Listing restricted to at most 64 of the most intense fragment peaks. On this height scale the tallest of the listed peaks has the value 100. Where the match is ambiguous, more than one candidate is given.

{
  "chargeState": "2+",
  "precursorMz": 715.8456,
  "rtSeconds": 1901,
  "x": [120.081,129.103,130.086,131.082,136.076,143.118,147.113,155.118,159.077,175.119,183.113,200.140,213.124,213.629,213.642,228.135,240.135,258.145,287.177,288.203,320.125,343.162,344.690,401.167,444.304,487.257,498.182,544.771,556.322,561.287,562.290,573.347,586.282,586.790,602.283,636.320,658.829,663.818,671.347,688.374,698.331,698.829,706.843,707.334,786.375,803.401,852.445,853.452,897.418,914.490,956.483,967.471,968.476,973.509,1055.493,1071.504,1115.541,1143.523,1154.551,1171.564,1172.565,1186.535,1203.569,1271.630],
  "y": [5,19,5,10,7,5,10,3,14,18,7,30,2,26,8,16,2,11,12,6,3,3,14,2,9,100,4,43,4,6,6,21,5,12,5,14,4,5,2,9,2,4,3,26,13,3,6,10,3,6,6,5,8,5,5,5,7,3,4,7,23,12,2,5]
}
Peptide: NLDDGLDDERLR - toss-up, 50%; NLDDGIDDERLR - toss-up, 50%
The sequence fits with Ile and with Leu.
Fragment assignments for the first candidate: 175.119 = y1, 288.203 = y2, 444.304 = y3, 573.347 = y4, 688.374 = y5, 803.401 = y6, 973.509 = y8, 487.257 = y8++, 544.771 = y9++, 1203.569 = y10, 602.283 = y10++, 658.829 = y11++, 228.135 = b2, 343.162 = b3, 556.322 = y4-NH3, 671.347 = y5-NH3, 786.375 = y6-NH3, 956.483 = y8-NH3, 1071.504 = y9-NH3, 1186.535 = y10-NH3, 498.182 = b5-NH3, 200.140 = a2, 706.843 = prec-H2O++, 707.334 = prec-NH3++, 401.167 = LDDG internal

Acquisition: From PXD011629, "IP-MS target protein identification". The sample: material: SDS-PAGE gel band of immunoprecipitate; treatment: immunoprecipitation with monoclonal antibody; extract: antibody pull-down, in-gel digest. The protein sample was treated with trypsin for digestion. For these spectra the fragmentation method was HCD.